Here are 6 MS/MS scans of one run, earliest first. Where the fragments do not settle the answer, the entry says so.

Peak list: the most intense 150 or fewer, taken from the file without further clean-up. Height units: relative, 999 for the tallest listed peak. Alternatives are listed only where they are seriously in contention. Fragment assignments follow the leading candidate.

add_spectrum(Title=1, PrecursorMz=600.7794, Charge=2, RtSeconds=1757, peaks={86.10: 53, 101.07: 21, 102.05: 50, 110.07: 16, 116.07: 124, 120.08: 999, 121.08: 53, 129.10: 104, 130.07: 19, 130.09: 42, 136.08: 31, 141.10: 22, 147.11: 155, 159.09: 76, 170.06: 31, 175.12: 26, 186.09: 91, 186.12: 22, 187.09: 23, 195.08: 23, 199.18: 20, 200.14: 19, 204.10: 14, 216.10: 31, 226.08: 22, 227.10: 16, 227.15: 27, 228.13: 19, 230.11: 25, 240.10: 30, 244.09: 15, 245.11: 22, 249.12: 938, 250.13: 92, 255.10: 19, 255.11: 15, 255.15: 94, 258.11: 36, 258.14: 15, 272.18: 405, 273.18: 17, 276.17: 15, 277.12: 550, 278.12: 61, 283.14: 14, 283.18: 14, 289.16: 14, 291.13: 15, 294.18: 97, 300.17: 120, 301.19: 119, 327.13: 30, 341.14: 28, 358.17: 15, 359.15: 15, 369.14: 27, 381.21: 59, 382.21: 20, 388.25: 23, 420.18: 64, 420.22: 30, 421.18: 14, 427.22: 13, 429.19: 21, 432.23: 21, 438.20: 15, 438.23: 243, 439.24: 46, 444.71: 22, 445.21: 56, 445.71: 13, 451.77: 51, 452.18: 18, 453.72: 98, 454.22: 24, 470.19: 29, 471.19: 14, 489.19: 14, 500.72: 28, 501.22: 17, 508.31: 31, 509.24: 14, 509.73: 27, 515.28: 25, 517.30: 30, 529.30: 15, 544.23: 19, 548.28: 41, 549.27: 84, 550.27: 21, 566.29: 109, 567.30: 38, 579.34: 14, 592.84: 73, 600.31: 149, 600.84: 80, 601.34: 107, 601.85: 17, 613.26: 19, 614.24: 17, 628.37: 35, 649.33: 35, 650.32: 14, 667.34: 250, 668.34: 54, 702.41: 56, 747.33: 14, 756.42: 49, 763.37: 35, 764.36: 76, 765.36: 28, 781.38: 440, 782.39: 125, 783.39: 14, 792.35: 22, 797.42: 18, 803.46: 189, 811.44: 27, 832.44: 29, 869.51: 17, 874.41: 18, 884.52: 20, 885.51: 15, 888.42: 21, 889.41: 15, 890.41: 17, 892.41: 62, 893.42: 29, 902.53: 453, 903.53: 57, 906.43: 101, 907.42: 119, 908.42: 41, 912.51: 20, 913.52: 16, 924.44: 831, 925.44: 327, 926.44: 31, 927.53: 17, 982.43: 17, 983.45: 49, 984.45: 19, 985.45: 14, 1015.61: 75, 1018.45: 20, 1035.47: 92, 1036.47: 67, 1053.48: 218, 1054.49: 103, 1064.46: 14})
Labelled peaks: 147.11 y1 +K, 294.18 y2 +F, 381.21 y3 +S, 438.23 y4 +G, 566.29 y5 +Q, 667.34 y6 +T, 781.38 y7 +N, 924.44 y8 +E(me), 1053.48 y9 +E, 277.12 b2 +FE, 420.18 b3 +E(me), 129.10 y1-H2O, 130.09 y1-NH3, 276.17 y2-H2O, 420.22 y4-H2O, 548.28 y5-H2O, 549.27 y5-NH3, 649.33 y6-H2O, 763.37 y7-H2O, 764.36 y7-NH3, 906.43 y8-H2O, 907.42 y8-NH3, 453.72 y8-H2O++, 1035.47 y9-H2O, 249.12 a2, 216.10 internal NT, 230.11 internal TQ, 240.10 internal E(me)N-H2O, 258.11 internal E(me)N, 341.14 internal E(me)NT-H2O, 359.15 internal E(me)NT, 101.07 immonium Q, 102.05 immonium E, 120.08 immonium F, 121.08 immonium F iso1, 250.13 a2 iso1, 278.12 b2 iso1, 382.21 y3 iso1, 421.18 b3 iso1, 439.24 y4 iso1, 454.22 y8-H2O++ iso1, 550.27 y5-NH3 iso1, 567.30 y5 iso1, 668.34 y6 iso1, 765.36 y7-NH3 iso1, 782.39 y7 iso1, 783.39 y7 iso2, 908.42 y8-NH3 iso1, 925.44 y8 iso1, 926.44 y8 iso2, 1036.47 y9-H2O iso1, 1054.49 y9 iso1
Potential peptides:
#1 FEE(me)NTQGSFK (0.90)
Chemical formula: C53H77N13O19 | Bonds covered: 9 of 9 | Protein match: Leucine rich repeat protein (PIOMA14_I_1471, A0A0S3UKJ1) | Precursor neutral mass: 1199.544 Da | Residues whose order the peaks leave open: none

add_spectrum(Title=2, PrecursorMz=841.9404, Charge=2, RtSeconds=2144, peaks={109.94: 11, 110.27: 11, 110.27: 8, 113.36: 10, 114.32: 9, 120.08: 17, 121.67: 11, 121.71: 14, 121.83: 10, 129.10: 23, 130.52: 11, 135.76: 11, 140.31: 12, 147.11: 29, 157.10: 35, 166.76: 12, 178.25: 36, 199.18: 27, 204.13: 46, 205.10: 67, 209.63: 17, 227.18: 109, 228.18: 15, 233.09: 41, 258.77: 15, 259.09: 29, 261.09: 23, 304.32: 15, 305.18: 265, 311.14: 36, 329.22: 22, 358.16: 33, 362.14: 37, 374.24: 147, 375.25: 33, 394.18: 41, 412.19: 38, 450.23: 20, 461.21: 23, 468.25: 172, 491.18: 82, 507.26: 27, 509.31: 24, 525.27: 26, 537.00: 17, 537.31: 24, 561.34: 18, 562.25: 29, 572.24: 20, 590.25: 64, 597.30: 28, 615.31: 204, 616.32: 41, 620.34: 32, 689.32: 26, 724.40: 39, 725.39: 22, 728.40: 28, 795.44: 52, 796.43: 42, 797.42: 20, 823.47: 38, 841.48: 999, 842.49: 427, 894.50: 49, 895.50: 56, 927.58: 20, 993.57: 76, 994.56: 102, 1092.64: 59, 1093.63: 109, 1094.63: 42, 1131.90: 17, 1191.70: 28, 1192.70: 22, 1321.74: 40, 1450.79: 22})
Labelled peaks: 147.11 y1 +K, 561.34 y5, 724.40 y6 +Y, 795.44 y7 +A, 894.50 y8 +V, 993.57 y9 +V, 1092.64 y10 +V, 1191.70 y11 +V, 233.09 b2 +TM, 362.14 b3 +E, 491.18 b4 +E, 590.25 b5 +V, 689.32 b6 +V, 129.10 y1-H2O, 572.24 b5-H2O, 205.10 a2, 562.25 a5, 358.16 internal EEV, 1192.70 y11 iso1
Potential peptides:
#1 TMEEVVVVAYGTQKK as its M+1 isotope (0.40)
#2 TMEEVVVVAYGTQ(deam)KK (0.10)
Deamidation and a 13C precursor both add about 1 Da.
Precursor neutral mass: 1681.866 Da (M+1 peak)

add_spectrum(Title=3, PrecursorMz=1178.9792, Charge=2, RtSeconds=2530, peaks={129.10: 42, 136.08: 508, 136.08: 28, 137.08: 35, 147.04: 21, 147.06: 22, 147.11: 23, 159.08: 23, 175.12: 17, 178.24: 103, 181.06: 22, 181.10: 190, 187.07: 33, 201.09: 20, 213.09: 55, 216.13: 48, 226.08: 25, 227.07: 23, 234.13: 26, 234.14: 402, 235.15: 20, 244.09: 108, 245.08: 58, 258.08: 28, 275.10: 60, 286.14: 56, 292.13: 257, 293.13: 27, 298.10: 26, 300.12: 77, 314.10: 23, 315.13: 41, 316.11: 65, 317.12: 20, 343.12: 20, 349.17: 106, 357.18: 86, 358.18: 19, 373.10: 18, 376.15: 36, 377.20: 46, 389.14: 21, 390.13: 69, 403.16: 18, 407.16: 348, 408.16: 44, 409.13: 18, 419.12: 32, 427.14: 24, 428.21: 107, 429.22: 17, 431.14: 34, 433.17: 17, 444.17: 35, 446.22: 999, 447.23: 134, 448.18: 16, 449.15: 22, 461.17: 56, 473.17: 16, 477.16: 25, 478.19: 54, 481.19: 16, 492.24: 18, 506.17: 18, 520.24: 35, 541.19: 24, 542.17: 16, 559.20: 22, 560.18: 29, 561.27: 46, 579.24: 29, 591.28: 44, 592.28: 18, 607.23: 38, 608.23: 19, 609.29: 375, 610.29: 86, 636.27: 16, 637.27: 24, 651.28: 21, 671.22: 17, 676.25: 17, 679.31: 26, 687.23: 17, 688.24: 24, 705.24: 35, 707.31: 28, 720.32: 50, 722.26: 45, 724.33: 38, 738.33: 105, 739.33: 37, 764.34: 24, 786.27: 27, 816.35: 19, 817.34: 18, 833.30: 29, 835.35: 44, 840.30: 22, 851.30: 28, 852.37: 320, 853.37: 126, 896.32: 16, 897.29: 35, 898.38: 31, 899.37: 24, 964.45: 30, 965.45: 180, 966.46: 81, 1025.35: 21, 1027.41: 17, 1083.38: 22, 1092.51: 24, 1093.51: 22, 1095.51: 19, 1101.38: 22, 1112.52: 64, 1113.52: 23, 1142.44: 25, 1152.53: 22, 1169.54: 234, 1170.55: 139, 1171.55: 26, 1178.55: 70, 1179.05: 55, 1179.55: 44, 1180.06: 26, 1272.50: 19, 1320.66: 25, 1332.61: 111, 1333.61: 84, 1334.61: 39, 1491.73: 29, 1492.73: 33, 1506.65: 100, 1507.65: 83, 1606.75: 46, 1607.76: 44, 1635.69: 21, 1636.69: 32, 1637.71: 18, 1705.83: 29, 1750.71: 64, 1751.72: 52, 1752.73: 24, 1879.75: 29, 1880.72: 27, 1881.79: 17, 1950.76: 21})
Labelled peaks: 147.11 y1 +K, 234.14 y2 +S, 349.17 y3 +D, 446.22 y4 +P, 609.29 y5 +Y, 738.33 y6 +E, 852.37 y7 +N, 965.45 y8 +I, 1112.52 y9 +F, 1169.54 y10 +G, 1332.61 y11 +Y, 1506.65 y12 +C(pam), 1635.69 y13 +E, 1750.71 y14 +D, 1879.75 y15 +E, 292.13 b2 +YQ, 407.16 b3 +D, 478.19 b4 +A, 607.23 b5 +E, 722.26 b6 +D, 851.30 b7 +E, 1025.35 b8 +C(pam), 129.10 y1-H2O, 216.13 y2-H2O, 428.21 y4-H2O, 591.28 y5-H2O, 720.32 y6-H2O, 835.35 y7-NH3, 1095.51 y9-NH3, 1152.53 y10-NH3, 275.10 b2-NH3, 389.14 b3-H2O, 390.13 b3-NH3, 461.17 b4-NH3, 833.30 b7-H2O, 579.24 a5, 159.08 internal DA-CO, 187.07 internal DA, 201.09 internal AE, 213.09 internal PD, 227.07 internal ED-H2O, 244.09 internal QD, 245.08 internal ED, 298.10 internal DAE-H2O, 300.12 internal PDS, 315.13 internal QDA, 316.11 internal DAE, 357.18 internal INE, 376.15 internal YPD, 419.12 internal DEC(pam), 431.14 internal DAED, 444.17 internal QDAE, 520.24 internal INEY, 136.08 immonium Y, 137.08 immonium Y iso1, 235.15 y2 iso1, 293.13 b2 iso1, 317.12 internal DAE iso1, 358.18 internal INE iso1, 408.16 b3 iso1, 429.22 y4-H2O iso1, 447.23 y4 iso1, 592.28 y5-H2O iso1, 610.29 y5 iso1, 739.33 y6 iso1, 853.37 y7 iso1, 966.46 y8 iso1, 1113.52 y9 iso1, 1170.55 y10 iso1, 1171.55 y10 iso2, 1333.61 y11 iso1, 1334.61 y11 iso2, 1507.65 y12 iso1, 1636.69 y13 iso1, 1637.71 y13 iso2, 1751.72 y14 iso1, 1752.73 y14 iso2
Potential peptides:
#1 YQDAEDEC(pam)YGFINEYPDSK (0.90)
Chemical formula: C103H141N23O39S | Bonds covered: 17 of 18 | Precursor neutral mass: 2355.944 Da | Residues whose order the peaks leave open: Y1-Q2

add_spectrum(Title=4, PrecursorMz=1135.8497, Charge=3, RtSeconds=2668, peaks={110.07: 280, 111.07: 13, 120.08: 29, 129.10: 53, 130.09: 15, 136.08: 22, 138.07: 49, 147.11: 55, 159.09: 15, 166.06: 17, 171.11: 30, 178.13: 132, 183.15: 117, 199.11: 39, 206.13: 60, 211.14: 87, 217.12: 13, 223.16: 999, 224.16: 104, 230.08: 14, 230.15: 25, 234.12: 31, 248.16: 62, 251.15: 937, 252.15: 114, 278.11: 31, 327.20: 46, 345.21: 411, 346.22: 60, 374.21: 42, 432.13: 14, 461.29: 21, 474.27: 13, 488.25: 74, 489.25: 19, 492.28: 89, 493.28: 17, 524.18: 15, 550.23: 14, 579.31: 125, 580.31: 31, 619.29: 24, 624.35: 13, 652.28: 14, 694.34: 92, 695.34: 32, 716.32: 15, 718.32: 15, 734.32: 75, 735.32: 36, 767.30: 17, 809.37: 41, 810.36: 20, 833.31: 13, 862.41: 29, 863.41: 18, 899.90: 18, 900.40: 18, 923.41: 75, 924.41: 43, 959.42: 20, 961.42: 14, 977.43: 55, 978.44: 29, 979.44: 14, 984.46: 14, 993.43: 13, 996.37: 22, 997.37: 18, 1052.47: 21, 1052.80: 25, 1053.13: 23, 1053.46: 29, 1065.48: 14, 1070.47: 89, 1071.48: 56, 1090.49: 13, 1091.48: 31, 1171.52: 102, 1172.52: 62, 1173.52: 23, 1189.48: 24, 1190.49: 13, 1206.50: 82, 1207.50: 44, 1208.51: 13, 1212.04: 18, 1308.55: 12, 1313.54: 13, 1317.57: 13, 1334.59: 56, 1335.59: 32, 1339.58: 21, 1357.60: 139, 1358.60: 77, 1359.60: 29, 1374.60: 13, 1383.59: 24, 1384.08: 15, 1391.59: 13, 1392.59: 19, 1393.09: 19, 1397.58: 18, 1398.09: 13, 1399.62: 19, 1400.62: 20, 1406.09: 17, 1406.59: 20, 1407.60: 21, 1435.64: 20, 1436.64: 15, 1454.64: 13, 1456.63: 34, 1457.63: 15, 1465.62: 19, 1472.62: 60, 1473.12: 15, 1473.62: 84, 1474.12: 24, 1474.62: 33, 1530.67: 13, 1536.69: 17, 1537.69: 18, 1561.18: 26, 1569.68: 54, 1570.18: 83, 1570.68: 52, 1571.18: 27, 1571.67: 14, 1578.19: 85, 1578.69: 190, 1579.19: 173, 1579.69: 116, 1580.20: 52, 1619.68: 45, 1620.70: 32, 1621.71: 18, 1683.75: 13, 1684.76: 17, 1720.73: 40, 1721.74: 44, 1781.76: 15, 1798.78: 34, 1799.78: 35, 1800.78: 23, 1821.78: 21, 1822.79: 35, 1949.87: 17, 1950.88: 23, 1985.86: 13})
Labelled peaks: none made
Potential peptides: no peptide assigned
Precursor neutral mass: 3404.527 Da

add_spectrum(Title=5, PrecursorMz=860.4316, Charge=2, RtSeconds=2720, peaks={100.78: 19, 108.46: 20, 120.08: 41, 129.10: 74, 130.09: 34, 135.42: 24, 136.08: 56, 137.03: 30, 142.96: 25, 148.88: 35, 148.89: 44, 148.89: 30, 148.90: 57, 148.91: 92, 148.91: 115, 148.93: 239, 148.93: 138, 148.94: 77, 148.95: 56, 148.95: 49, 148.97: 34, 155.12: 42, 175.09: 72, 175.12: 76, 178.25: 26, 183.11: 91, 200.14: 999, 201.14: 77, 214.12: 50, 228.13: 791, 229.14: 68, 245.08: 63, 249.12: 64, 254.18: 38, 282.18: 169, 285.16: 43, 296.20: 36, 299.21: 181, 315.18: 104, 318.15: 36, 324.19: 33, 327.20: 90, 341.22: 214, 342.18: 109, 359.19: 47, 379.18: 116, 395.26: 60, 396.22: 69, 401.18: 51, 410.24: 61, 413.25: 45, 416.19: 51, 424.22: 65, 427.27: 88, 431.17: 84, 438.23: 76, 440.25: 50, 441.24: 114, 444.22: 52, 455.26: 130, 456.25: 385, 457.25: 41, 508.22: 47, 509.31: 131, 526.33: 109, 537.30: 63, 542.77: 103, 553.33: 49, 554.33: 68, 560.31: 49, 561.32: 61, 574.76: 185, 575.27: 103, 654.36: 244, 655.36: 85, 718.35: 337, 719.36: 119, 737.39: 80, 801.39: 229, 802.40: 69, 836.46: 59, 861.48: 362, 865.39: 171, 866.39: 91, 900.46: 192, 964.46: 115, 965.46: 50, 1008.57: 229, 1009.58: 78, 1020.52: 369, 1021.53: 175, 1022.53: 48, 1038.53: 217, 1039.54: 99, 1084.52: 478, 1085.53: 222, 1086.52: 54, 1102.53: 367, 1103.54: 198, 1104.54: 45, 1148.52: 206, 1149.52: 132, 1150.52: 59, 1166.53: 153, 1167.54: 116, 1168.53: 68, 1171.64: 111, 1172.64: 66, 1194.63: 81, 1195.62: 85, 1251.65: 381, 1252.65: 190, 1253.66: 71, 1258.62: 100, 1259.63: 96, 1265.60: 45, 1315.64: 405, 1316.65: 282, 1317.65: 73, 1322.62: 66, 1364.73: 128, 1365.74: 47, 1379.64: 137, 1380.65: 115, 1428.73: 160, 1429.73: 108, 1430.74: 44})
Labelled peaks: 175.12 y1 +R, 379.18 y3 +GM(ox), 508.22 y4 +E, 718.35 y6 +PI, 1166.53 y9 +WVM(diox), 1265.60 y10 +V, 1322.62 y11 +G, 1379.64 y12 +G, 228.13 b2 +NI, 341.22 b3 +I, 455.26 b5 +GG, 554.33 b6 +V, 315.18 y3-CH4SO, 444.22 y4-CH4SO, 654.36 y6-CH4SO, 1102.53 y9-CH4SO, 1148.52 y9-H2O, 574.76 y9-H2O++, 1258.62 y11-CH4SO, 1315.64 y12-CH4SO, 1428.73 y13-CH4SO, 324.19 b3-NH3, 438.23 b5-NH3, 537.30 b6-NH3, 1194.63 b11-H2O, 1195.62 b11-NH3, 200.14 a2, 427.27 a5, 526.33 a6, 214.12 internal GGV, 327.20 internal IGGV, 201.14 a2 iso1, 229.14 b2 iso1, 575.27 y9-H2O++ iso1, 655.36 y6-CH4SO iso1, 719.36 y6 iso1, 1103.54 y9-CH4SO iso1, 1104.54 y9-CH4SO iso2, 1149.52 y9-H2O iso1, 1150.52 y9-H2O iso2, 1167.54 y9 iso1, 1168.53 y9 iso2, 1259.63 y11-CH4SO iso1, 1316.65 y12-CH4SO iso1, 1317.65 y12-CH4SO iso2, 1380.65 y12 iso1, 1429.73 y13-CH4SO iso1, 1430.74 y13-CH4SO iso2
Potential peptides:
#1 NIIGGVWVM(diox)PIEGM(ox)R (0.45)
#2 NIIGGVW(diox)VMPIEGM(ox)R (0.45)
The site of the modification is ambiguous.
Precursor neutral mass: 1718.849 Da

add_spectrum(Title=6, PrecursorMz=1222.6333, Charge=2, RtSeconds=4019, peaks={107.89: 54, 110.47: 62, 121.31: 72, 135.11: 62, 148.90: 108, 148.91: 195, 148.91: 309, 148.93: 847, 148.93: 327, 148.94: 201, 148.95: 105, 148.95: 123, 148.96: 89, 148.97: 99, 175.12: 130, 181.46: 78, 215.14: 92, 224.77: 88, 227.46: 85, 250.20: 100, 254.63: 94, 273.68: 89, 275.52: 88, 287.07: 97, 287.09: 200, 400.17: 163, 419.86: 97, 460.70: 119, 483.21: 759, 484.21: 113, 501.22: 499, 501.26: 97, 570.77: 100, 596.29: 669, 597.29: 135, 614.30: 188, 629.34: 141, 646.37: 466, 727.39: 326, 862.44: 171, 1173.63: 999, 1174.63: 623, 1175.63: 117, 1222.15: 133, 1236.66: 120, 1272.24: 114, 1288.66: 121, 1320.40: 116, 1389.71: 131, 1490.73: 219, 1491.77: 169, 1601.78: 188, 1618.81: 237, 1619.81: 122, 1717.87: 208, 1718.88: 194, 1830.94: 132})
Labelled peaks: 175.12 y1 +R, 646.37 y5, 862.44 y7 +SE, 1173.63 y10 +PLT, 1288.66 y11 +D, 1389.71 y12 +T, 1490.73 y13 +T, 1618.81 y14 +Q, 1717.87 y15 +V, 287.09 b2 +(ac)-DE, 400.17 b3 +L, 501.22 b4 +T, 614.30 b5 +I, 727.39 b6 +L, 629.34 y5-NH3, 1601.78 y14-NH3, 483.21 b4-H2O, 596.29 b5-H2O, 215.14 internal LT, 484.21 b4-H2O iso1, 597.29 b5-H2O iso1, 1174.63 y10 iso1, 1175.63 y10 iso2, 1619.81 y14 iso1, 1718.88 y15 iso1
Potential peptides:
#1 (ac)-DELTILVQTTDPLTSEPFNLR (0.85)
Chemical formula: C108H174N26O38 | Bonds covered: 13 of 20 | Precursor neutral mass: 2443.252 Da | Residues whose order the peaks leave open: D1-E2, P12-T14, S15-E16, P17-L20

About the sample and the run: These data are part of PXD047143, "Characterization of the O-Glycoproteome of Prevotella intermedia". Derived from Prevotella intermedia ATCC 25611 = DSM 20706. The sample: strain: ATCC 25611. The protease used was trypsin. Instrument = Orbitrap Fusion Lumos.